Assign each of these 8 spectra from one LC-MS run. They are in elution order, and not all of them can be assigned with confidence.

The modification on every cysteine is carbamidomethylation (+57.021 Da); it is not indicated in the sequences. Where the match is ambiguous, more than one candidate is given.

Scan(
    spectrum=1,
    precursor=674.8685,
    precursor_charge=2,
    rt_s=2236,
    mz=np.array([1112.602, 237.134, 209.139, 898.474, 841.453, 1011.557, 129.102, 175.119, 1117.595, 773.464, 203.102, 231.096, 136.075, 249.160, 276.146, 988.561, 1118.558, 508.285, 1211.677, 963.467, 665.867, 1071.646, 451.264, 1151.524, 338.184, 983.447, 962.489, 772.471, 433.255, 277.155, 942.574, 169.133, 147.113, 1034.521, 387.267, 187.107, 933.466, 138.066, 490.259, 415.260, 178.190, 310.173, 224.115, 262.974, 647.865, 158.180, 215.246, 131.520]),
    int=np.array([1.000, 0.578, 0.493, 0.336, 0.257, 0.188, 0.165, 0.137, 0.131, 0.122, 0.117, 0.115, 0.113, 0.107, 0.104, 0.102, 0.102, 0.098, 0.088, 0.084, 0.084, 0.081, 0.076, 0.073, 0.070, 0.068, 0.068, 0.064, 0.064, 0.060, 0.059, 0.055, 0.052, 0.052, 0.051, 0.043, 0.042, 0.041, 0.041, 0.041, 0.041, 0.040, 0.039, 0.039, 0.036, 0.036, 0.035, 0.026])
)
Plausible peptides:
* HVTLGPGQSPLSR - near certain
Share of listed intensity explained: 59% | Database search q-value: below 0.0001 | From protein: Synemin (SYNM, O15061) | Organism: Homo sapiens | Order not shown by the fragments: P6-S12
Peaks accounted for: 175.12: y1, 209.14: a2, 237.13: b2, 338.18: b3, 433.26: b4-H2O, 451.26: b4, 508.29: b5, 665.87: parent-H2O++, 841.45: y8, 898.47: y9, 1011.56: y10, 1112.60: y11, 1211.68: y12

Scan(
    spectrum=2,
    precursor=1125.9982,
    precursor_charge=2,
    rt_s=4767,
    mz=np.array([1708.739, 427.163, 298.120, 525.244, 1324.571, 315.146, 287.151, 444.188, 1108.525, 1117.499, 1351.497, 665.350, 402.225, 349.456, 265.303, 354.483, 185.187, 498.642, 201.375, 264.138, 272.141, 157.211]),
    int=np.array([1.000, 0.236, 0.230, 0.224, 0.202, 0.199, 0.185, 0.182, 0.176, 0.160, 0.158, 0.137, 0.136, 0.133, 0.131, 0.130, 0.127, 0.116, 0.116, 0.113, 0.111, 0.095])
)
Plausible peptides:
* QWEVPDTASECDSLNSSIGR - very likely
Share of listed intensity explained: 61% | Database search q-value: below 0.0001 | From protein: Stromal interaction molecule 2 (STIM2, Q9P246) | Organism: Homo sapiens | Order not shown by the fragments: Q1-W2, P5-A8, S9-R20
Peaks accounted for: 287.15: a2, 298.12: b2-NH3, 315.15: b2, 427.16: b3-NH3, 444.19: b3, 525.24: b4-H2O, 1117.50: parent-NH3++, 1324.57: y12, 1708.74: y16

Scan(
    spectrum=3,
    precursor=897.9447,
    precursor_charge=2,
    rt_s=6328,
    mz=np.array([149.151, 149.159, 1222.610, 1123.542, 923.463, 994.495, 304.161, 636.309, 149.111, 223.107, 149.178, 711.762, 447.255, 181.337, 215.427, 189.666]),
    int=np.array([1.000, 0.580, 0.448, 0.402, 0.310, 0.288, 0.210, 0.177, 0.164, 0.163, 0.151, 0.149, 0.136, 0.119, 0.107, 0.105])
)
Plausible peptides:
* SGLSEVVEASSLSWSTR - very likely
Share of listed intensity explained: 36% | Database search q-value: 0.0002 | From protein: Vesicle transport protein SFT2B (SFT2D2, O95562) | Organism: Homo sapiens | Order not shown by the fragments: S1-V6, S10-L12, S13-R17
Peaks accounted for: 636.31: y5, 923.46: y8, 994.50: y9, 1123.54: y10, 1222.61: y11

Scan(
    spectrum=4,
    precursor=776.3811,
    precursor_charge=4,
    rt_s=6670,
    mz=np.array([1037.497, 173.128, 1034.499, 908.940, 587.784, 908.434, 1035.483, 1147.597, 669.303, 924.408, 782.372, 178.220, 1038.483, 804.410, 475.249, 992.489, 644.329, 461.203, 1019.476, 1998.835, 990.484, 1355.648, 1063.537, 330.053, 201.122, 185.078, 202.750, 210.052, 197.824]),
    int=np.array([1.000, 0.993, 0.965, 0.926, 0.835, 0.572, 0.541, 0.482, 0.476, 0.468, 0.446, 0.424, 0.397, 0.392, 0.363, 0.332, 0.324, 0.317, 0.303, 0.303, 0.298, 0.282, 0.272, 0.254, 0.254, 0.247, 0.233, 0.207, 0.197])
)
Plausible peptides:
* KMDEYVASLHLPTFDAHLTELTDEQAK - very likely
Share of listed intensity explained: 61% | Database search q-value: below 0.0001 | From protein: Adenosylhomocysteinase 3 (AHCYL2, Q96HN2) | Organism: Homo sapiens | Order not shown by the fragments: K1-S8, P12-H17, T19-E20, L21-D23, E24-K27
Peaks accounted for: 201.12: y2-NH3, 461.20: int PTFD, 475.25: y4, 587.78: b10++, 644.33: b11++, 669.30: int PTFDAH, 804.41: y7, 908.43: y16++, 908.94: y16++ isotope, 924.41: b8, 1019.48: b9-H2O, 1034.50: y9, 1037.50: b9, 1147.60: y10, 1355.65: y24-H2O++

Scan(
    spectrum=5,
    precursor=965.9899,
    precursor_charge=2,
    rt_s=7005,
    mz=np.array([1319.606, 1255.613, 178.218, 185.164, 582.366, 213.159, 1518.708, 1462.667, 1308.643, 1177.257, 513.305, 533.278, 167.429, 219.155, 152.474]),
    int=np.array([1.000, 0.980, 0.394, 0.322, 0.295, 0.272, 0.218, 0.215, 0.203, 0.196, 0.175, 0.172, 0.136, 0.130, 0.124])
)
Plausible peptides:
* VIVTGAAPMSTSVM[Oxidation]TFFR - long shot
* VIVTGAAPM[Oxidation]STSVMTFFR - long shot
The fragments leave the site open.
Peaks accounted for for the first candidate: 185.16: a2, 213.16: b2, 1255.61: y11-CH4SO, 1319.61: y11, 1518.71: y14

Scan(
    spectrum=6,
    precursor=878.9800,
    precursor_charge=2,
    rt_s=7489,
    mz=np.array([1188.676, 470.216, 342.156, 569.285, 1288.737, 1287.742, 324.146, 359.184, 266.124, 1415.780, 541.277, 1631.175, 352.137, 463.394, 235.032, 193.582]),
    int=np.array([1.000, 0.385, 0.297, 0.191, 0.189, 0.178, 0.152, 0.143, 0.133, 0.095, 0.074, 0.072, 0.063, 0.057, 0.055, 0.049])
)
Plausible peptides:
* GFHQVPFAPIVFIER - toss-up
Peaks accounted for: 266.12: int HQ, 324.15: b3-H2O, 342.16: b3, 470.22: b4, 569.29: b5, 1188.68: y10, 1287.74: y11, 1288.74: y11 isotope

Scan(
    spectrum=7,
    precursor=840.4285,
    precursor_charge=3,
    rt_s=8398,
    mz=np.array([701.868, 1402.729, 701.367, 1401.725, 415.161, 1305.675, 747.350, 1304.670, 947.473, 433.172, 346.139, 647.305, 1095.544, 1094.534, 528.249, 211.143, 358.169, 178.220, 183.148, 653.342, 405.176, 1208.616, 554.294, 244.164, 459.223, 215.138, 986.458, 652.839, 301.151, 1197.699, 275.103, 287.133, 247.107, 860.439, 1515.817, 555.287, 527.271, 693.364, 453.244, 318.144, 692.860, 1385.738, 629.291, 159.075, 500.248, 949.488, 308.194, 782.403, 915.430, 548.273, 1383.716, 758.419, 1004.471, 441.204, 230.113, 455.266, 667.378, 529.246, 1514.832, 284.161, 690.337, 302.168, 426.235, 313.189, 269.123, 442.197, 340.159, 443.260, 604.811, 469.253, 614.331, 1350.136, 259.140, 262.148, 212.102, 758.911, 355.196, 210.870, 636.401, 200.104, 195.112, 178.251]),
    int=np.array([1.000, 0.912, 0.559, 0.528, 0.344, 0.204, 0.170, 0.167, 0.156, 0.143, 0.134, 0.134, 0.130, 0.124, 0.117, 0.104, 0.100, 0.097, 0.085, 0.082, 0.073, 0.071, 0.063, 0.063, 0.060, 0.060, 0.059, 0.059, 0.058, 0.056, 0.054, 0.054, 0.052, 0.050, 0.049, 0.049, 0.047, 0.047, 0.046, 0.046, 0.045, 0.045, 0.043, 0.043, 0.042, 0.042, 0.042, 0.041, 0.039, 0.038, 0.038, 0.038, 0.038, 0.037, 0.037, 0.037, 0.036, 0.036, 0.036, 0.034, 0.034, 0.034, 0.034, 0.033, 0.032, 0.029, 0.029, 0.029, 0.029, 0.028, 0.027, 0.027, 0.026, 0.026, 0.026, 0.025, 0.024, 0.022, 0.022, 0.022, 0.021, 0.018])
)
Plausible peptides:
* GDEKIKGFIWDLITPTEDGQTR - long shot
Peaks accounted for: 259.14: y2-NH3, 269.12: int GQT-H2O, 287.13: int GQT, 692.86: b12-H2O++, 693.36: b12-NH3++, 701.87: b12++, 758.42: b13++, 986.46: y9-H2O, 1004.47: y9, 1402.73: b12, 1515.82: b13

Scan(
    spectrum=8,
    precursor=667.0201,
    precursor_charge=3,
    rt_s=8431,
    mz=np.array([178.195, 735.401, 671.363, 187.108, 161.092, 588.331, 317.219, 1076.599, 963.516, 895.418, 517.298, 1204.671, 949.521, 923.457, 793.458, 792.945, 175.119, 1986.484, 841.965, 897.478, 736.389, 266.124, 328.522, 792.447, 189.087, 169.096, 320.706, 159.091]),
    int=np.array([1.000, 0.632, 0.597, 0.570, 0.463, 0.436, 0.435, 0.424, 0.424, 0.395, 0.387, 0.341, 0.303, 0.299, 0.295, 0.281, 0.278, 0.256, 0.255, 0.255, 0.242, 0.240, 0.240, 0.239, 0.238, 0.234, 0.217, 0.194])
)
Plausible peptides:
* TSQDLIHQLEVFAAEGLK - near certain
Share of listed intensity explained: 53% | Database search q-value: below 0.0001 | From protein: Alpha-catulin (CTNNAL1, Q9UBT7) | Organism: Homo sapiens | Order not shown by the fragments: T1-S2, D4-I6, E10-V11, A14-E15, G16-K18
Peaks accounted for: 161.09: a2, 189.09: b2, 266.12: int HQ, 317.22: y3, 517.30: y5, 588.33: y6, 671.36: y12++, 735.40: y7, 841.97: y15++, 897.48: y16-NH3++, 923.46: b8, 963.52: y9, 1076.60: y10, 1204.67: y11

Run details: This sample is of Homo sapiens origin. Sample details: material: retinal pigment epithelium, organelle-enriched fraction; clinical group: early AMD (Minnesota Grading System stage 2). Digestion of the proteins employed trypsin. The spectra were recorded on Orbitrap Fusion Lumos.